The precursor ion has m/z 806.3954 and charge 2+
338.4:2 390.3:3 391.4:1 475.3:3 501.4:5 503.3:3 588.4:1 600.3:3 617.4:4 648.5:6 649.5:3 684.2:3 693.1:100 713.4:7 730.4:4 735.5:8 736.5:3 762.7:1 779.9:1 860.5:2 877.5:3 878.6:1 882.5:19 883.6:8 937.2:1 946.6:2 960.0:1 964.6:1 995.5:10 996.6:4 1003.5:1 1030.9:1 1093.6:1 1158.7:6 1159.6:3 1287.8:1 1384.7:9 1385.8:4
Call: no peptide assigned
Precursor neutral mass: 1610.776 Da

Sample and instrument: The sample was digested using trypsin. The measurements were made on LTQ Orbitrap Velos. MS2 resolution: low (0.5 m/z tolerance).